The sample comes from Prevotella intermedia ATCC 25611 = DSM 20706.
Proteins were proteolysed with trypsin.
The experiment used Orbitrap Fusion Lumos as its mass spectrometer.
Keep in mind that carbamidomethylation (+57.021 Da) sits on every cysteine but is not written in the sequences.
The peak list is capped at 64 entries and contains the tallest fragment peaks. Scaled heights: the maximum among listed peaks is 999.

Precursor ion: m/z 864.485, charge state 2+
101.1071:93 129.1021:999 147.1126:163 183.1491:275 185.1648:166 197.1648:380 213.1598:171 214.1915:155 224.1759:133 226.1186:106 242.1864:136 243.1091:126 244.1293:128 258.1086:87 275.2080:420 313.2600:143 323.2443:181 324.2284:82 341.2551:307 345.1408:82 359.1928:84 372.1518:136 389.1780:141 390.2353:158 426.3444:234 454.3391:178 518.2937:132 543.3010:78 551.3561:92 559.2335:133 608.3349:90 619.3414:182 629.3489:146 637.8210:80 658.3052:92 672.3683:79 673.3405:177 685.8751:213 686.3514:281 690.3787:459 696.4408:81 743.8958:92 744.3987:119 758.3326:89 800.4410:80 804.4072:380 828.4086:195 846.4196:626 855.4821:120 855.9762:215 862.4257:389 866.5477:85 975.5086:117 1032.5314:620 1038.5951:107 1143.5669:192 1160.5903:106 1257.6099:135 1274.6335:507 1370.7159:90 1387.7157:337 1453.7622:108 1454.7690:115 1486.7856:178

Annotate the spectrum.
mz,ion
101.1071,a1
129.1021,y1-H2O
147.1126,y1
185.1648,int(IV-CO)
213.1598,int(IV)
214.1915,a2
224.1759,b2-H2O
242.1864,b2
243.1091,int(NQ)
244.1293,int(DK)
275.2080,y2
313.2600,a3
323.2443,b3-H2O
324.2284,b3-NH3
341.2551,b3
345.1408,int(TQD)
390.2353,y3
426.3444,a4
454.3391,b4
518.2937,y4
551.3561,b5-NH3
619.3414,y5
637.8210,y12^2
672.3683,y6-H2O
690.3787,y6
696.4408,b6
743.8958,y14^2
744.3987,y14^2 iso1
800.4410,y15^2
855.4821,parent-H2O^2
855.9762,parent-NH3^2
862.4257,y8
866.5477,b8
975.5086,y9
1032.5314,y10
1038.5951,b10
1143.5669,y11-NH3
1160.5903,y11
1257.6099,y12-NH3
1274.6335,y12
1387.7157,y13
1453.7622,b14
1454.7690,b14 iso1
1486.7856,y14

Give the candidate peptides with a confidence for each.
* KIVINQGLGDATQDKK	confident

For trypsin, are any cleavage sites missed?
2; cleavage was missed after K1 and K15.

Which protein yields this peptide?
Large ribosomal subunit protein uL5 (rplE, A0A0H5B2S4), residues 35 to 50.